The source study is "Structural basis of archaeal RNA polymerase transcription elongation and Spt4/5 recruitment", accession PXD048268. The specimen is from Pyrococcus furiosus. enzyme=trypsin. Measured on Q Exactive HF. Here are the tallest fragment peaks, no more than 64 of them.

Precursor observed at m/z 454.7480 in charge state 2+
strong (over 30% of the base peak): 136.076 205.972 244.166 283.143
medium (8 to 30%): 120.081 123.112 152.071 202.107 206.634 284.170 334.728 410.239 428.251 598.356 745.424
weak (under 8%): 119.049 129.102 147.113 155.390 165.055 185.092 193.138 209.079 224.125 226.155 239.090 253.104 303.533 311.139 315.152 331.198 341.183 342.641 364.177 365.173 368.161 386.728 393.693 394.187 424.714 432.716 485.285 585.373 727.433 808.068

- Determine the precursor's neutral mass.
  The value is 907.481 Da, the product of (m/z − 1.00728) and 2.

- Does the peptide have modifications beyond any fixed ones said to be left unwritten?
  The answer is no.

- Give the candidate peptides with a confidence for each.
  {"YFGLPSPK": "99%"}

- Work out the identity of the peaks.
  - immonium F, 120.081
- y(1)-H2O, 129.102
- immonium Y, 136.076
- y(1), 147.113
- PS internal, 185.092
- y(2)-H2O, 226.155
- y(2), 244.166
- a(2), 283.143
- b(2), 311.139
- y(3), 331.198
- b(3), 368.161
- y(4)-H2O, 410.239
- y(4), 428.251
- y(6), 598.356
- y(7), 745.424

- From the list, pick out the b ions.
  b2 and b3.

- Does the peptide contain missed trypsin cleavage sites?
  No, none.

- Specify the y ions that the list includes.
  y1, y2, y3, y4, y6 and y7.